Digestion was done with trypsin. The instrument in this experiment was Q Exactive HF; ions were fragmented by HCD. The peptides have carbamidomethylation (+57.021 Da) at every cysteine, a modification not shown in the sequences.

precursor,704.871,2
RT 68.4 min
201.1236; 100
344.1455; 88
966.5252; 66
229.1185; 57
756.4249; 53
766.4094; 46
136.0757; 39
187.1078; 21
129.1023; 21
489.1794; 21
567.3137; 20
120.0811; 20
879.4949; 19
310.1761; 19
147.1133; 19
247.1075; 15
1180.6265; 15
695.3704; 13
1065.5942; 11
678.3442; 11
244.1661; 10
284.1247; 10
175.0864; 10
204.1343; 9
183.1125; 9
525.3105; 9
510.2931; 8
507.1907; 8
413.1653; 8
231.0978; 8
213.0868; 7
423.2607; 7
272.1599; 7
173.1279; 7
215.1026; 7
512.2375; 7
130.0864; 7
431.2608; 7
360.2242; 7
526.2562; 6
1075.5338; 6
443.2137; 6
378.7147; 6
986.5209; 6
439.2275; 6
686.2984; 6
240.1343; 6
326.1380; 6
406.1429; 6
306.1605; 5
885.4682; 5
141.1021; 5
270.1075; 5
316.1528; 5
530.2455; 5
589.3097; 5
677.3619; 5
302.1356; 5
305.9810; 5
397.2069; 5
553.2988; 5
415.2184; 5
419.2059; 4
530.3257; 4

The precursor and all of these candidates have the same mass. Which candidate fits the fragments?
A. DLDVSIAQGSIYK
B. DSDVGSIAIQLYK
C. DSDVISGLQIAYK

Which one? A, DLDVSIAQGSIYK.

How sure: very high, 99%
Assignments: 147.1133: y1; 310.1761: y2; 423.2607: y3; 510.2931: y4; 567.3137: y5; 695.3704: y6; 766.4094: y7; 879.4949: y8; 966.5252: y9; 1065.5942: y10; 1180.6265: y11; 229.1185: b2; 344.1455: b3; 443.2137: b4; 530.2455: b5; 129.1023: y1-H2O; 130.0864: y1-NH3; 677.3619: y6-H2O; 678.3442: y6-NH3; 326.1380: b3-H2O; 512.2375: b5-H2O; 201.1236: a2; 316.1528: a3; 415.2184: a4; 187.1078: int VS; 215.1026: int DV; 272.1599: int SIA; 284.1247: int DVS-H2O; 302.1356: int DVS; 136.0757: Imm-Y